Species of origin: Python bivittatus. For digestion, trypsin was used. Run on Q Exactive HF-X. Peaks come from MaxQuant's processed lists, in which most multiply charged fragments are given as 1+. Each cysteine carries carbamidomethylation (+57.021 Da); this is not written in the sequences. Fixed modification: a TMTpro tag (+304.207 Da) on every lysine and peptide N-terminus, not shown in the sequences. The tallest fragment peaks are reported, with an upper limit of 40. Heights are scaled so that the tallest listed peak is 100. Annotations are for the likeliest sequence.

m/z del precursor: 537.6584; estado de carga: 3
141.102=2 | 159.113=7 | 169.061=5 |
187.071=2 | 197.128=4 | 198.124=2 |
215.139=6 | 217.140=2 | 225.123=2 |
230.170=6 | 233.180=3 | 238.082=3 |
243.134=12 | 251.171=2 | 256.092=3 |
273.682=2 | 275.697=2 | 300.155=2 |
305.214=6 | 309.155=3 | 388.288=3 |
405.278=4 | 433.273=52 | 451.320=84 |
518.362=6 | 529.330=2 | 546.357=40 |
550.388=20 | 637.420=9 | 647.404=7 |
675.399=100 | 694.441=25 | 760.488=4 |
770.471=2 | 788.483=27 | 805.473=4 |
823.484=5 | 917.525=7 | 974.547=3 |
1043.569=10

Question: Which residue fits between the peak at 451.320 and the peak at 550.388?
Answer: Here the gap is 99.068, a match for valine (V) with its residue mass of 99.068.

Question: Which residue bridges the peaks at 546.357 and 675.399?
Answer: Difference 129.042, in line with glutamate (E) (residue mass 129.043).

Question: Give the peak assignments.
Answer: 451.320 [y1 +K], 550.388 [y2 +V], 275.697 [y2++], 637.420 [y3 +S], 694.441 [y4 +G], 823.484 [y5 +E], 433.273 [b1 +Q], 546.357 [b2 +I], 675.399 [b3 +E], 788.483 [b4 +L], 917.525 [b5 +E], 974.547 [b6 +G], 805.473 [y5-H2O], 529.330 [b2-NH3], 770.471 [b4-H2O], 1043.569 [b7-H2O], 405.278 [a1], 518.362 [a2], 647.404 [a3], 760.488 [a4], 169.061 [internal EG-H2O], 187.071 [internal EG], 215.139 [internal IE-CO], 225.123 [internal IE-H2O], 243.134 [internal IE], 300.155 [internal LEG], 305.214 [tag ion]

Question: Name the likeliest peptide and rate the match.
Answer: QIELEGSVK, probability 99%

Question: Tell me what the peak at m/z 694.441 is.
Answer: m/z 694.441 is due to y4, that is, the last 4 residues (GSVK), charge 1+.

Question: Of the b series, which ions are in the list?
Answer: b1, b2, b3, b4, b5 and b6.

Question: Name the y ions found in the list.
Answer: y1, y2, y3, y4 and y5.

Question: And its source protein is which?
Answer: Caveolae-associated protein 2 (CAVIN2, A0A9F2N561), residues 85 to 93.